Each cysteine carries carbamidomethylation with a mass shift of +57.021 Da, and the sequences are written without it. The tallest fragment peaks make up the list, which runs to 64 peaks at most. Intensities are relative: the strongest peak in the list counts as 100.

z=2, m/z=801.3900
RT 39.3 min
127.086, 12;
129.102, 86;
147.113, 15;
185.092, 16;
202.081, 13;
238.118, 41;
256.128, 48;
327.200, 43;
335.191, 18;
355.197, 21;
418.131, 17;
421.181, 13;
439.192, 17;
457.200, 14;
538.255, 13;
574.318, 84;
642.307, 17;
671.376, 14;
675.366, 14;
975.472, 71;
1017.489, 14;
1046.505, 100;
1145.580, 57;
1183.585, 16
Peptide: SNPSAVAGNETPAASTK (near certain)
Modifications: none; Precursor mass error: -2.4 ppm; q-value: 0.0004; Protein's organism: Macaca mulatta; Stretches of unproven order: S1-N2, P3-A5, G8-E10, P12-A14, S15-T16
Peak labels: 129.102: y1-H2O; 147.113: y1; 185.092: internal PS; 202.081: b2; 238.118: internal PSA-H2O; 256.128: internal PSA; 335.191: y3; 355.197: internal PSAV; 439.192: b5-H2O; 457.200: b5; 538.255: b6-H2O; 574.318: y6; 675.366: y7; 975.472: y10; 1046.505: y11; 1145.580: y12

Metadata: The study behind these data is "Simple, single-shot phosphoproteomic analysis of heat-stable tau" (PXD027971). Organisms in this study: Macaca mulatta and Rattus norvegicus. Experimental condition: material: dorsolateral prefrontal cortex; time: 15.5 years of age; age group: young; extract: heat-stable fraction, total lysate (unenriched). Proteins were digested with trypsin. Note that the instrument was Q Exactive.